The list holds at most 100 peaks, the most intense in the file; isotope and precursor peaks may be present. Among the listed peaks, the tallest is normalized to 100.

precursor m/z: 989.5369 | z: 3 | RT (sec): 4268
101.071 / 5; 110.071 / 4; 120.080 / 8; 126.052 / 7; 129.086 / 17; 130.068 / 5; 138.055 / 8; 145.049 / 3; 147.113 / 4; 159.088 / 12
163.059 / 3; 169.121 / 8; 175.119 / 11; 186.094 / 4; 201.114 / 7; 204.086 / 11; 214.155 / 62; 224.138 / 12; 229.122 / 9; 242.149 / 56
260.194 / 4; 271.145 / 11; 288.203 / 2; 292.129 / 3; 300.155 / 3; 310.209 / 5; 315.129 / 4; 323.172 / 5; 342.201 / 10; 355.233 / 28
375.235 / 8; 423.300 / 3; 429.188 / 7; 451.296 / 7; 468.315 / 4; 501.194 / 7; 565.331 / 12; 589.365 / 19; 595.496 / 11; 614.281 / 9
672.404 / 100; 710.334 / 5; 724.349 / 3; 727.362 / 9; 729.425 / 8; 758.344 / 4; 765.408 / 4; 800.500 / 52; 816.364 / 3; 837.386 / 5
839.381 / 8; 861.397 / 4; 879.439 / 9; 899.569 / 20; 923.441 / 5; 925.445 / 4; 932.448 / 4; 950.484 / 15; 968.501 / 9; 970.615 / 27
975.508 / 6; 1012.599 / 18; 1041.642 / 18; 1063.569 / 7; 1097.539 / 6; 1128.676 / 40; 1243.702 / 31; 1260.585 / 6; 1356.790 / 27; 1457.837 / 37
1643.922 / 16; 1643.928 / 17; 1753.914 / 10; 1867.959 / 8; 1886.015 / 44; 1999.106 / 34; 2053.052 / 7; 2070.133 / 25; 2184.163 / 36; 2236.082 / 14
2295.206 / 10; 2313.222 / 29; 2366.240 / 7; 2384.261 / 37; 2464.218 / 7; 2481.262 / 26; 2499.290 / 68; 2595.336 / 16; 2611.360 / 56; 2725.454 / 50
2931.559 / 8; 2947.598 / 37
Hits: {"QIIIDAENALNQWTLDSAAVKPSLSIR": "very strong"}
Modifications: none; Explained intensity: 69%; Backbone bonds with an ion: 22 of 26; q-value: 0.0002
Fragment ions: y6 at 672.404 | y23 at 2499.290 | a2 at 214.155 | b2 at 242.149 | y7 at 800.500 | y25 at 2725.454 | y17 at 1886.015 | y11 at 1128.676 | y22 at 2384.261 | y14 at 1457.837 | y20 at 2184.163 | y18 at 1999.106 | y12 at 1243.702 | y21 at 2313.222 | b3 at 355.233 | y13 at 1356.790 | y9 at 970.615 | y23-H2O at 2481.262 | y19 at 2070.133 | y8 at 899.569 | y10 at 1041.642 | y15 at 1643.922 | y24-NH3 at 2595.336 | b9-H2O at 950.484 | b2-H2O at 224.138 | b5-H2O at 565.331 | y1 at 175.119 | internal-IID at 342.201 | b21 at 2295.206 | b9 at 968.501 | y3 at 375.235 | y14++ at 729.425 | y22-H2O at 2366.240 | b10-H2O at 1063.569 | b4-NH3 at 451.296 | internal-NQW at 429.188 | a1 at 101.071 | internal-AEN at 315.129 | b4 at 468.315 | b7-H2O at 765.408 | internal-IDA at 300.155 | y2 at 288.203

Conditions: The proteins underwent trypsin digestion.